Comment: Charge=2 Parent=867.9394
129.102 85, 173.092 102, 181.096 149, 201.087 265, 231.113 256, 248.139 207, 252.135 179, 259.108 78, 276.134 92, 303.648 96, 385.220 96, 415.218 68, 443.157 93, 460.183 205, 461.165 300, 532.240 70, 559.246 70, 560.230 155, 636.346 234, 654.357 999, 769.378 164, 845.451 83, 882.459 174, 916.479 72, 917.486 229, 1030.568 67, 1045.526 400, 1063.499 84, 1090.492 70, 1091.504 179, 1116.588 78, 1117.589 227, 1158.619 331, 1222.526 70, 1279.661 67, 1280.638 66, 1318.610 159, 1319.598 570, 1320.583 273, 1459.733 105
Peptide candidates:
1) QFSDVIYLDPATHTK (confidence 0.99)
Mods: none
Formula: C79H119N19O25
Calculated monoisotopic mass: 1733.8625 Da
Explained intensity: 54%
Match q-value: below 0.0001
Source protein: Branched-chain-amino-acid aminotransferase (IGS65_002285, A0AAX1K3V3)
Protein positions: 203-217
Protein's organism: Streptococcus mutans
Observed mass: 1733.864 Da
Annotation: 129.102 = y1-H2O, 173.092 = int(AT), 248.139 = a2, 259.108 = b2-NH3, 276.134 = b2, 385.220 = y3, 415.218 = int(SDVI), 460.183 = b4-H2O, 461.165 = b4-NH3, 559.246 = b5-H2O, 560.230 = b5-NH3, 636.346 = y6-H2O, 654.357 = y6, 769.378 = y7, 882.459 = y8, 1045.526 = y9, 1063.499 = b9-H2O, 1158.619 = y10, 1459.733 = y13

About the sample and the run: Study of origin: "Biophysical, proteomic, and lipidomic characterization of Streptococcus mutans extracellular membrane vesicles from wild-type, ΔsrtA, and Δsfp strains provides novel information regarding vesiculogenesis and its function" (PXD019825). The specimen is from Streptococcus mutans serotype C. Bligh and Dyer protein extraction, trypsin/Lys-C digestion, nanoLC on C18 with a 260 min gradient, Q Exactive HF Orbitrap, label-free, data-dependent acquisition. Experimental condition: material: cytoplasmic membrane; medium: Terleckyj defined medium; genotype: srtA deletion. Digestion was done with trypsin. Instrument = Q Exactive HF.